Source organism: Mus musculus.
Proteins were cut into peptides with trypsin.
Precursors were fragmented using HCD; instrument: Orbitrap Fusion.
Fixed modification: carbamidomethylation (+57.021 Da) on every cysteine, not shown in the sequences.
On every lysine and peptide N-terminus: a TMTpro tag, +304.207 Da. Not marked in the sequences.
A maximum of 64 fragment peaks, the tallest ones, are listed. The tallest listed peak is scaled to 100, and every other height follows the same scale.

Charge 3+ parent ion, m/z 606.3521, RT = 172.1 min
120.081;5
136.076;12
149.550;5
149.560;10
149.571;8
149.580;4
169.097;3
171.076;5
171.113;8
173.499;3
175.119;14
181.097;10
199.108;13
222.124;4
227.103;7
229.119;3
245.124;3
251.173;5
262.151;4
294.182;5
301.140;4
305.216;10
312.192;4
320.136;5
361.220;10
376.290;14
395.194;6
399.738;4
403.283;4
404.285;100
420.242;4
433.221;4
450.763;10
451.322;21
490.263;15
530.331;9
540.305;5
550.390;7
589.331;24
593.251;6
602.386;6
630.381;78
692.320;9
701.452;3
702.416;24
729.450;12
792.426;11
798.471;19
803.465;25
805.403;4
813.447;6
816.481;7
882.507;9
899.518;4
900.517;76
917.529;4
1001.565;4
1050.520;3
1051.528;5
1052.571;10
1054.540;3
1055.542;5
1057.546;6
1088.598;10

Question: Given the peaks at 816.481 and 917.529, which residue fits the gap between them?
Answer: The residue matching the gap of 101.048 is threonine (T), residue mass 101.048.

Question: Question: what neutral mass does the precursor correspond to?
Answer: Result 1816.034 Da; calc: (m/z − 1.00728) × 3.

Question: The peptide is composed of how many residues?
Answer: A total of 14 residues.

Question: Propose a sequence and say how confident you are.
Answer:
* VPQ[Deamidated]VSTPTLVEVSR: 99%

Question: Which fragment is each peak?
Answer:
| m/z | ion |
|---|---|
| 404.29 | b1 |
| 630.38 | b3 |
| 900.52 | y8 |
| 803.47 | y7 |
| 702.42 | y6 |
| 589.33 | y5 |
| 798.47 | b5-H2O |
| 490.26 | y4 |
| 376.29 | a1 |
| 175.12 | y1 |
| 199.11 | TP internal |
| 729.45 | b4 |
| 305.22 | intact tag |
| 450.76 | y8^2+ |
| 361.22 | y3 |
| 1088.60 | y10 |
| 181.10 | TP-H2O internal |
| 882.51 | y8-H2O |
| 171.11 | TP-CO internal |
| 227.10 | PQ[Deamidated] internal |
| 816.48 | b5 |
| 602.39 | a3 |
| 294.18 | PTL-H2O internal |
| 540.31 | PTLVE internal |
| 899.52 | b6-H2O |
| 1001.57 | y9 |
| 262.15 | y2 |
| 917.53 | b6 |
| 312.19 | PTL internal |
| 245.12 | y2-NH3 |
| 229.12 | Q[Deamidated]V internal |
| 701.45 | a4 |

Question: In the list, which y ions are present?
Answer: y1, y2, y3, y4, y5, y6, y7, y8, y9 and y10.

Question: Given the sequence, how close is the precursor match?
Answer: The computed m/z is 606.3495; the error is therefore +4.3 ppm.

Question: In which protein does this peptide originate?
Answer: Albumin (ALB, P02769, Bos taurus), residues 438 to 451 (other genes whose proteins hold it: 1).

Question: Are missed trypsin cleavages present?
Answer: No site was missed.